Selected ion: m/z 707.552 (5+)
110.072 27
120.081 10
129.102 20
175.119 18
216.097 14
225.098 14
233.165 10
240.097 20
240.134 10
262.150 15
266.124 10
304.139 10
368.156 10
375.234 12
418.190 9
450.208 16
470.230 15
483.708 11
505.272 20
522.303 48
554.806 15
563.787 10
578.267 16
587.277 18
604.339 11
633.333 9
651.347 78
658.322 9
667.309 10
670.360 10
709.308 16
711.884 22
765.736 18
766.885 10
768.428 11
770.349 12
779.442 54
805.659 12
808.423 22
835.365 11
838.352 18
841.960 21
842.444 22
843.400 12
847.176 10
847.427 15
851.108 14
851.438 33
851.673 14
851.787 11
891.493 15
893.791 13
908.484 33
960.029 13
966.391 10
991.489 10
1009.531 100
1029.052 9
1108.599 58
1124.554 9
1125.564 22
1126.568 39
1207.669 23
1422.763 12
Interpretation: MPSHQGAEQQQQQHHVFISQVVTEKEFLSR (confidence 0.99)
From protein: Protein transport protein Sec31A (SEC31A, O94979) | Neutral mass: 3532.724 Da | Residues the ladder does not order: M1-A7, Q10-H14, S19-Q20
Ion assignments:
110.072 27 Imm-H
120.081 10 Imm-F
129.102 20 unknown
175.119 18 y1
216.097 14 int(SQ)
225.098 14 int(SH)
233.165 10 unknown
240.097 20 unknown
240.134 10 unknown
262.150 15 y2
266.124 10 int(HQ)
304.139 10 unknown
368.156 10 unknown
375.234 12 y3
418.190 9 unknown
450.208 16 int(PSHQ)
470.230 15 unknown
483.708 11 b9 2+
505.272 20 y8 2+
522.303 48 y4
554.806 15 y9 2+
563.787 10 unknown
578.267 16 int(PSHQGA)
587.277 18 unknown
604.339 11 y10 2+
633.333 9 y5-H2O
651.347 78 y5
658.322 9 unknown
667.309 10 unknown
670.360 10 unknown
709.308 16 b7
711.884 22 y12 2+
765.736 18 unknown
766.885 10 unknown
768.428 11 y13 2+
770.349 12 unknown
779.442 54 y6
805.659 12 unknown
808.423 22 unknown
835.365 11 unknown
838.352 18 b8
841.960 21 y14 2+
842.444 22 unknown
843.400 12 unknown
847.176 10 unknown
847.427 15 unknown
851.108 14 unknown
851.438 33 unknown
851.673 14 unknown
851.787 11 unknown
891.493 15 y15 2+
893.791 13 unknown
908.484 33 y7
960.029 13 y16 2+
966.391 10 unknown
991.489 10 unknown
1009.531 100 y8
1029.052 9 unknown
1108.599 58 y9
1124.554 9 unknown
1125.564 22 unknown
1126.568 39 unknown
1207.669 23 y10
1422.763 12 y12

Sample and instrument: The sample is from Homo sapiens. The enzyme used for digestion was trypsin. Fragmentation used: HCD.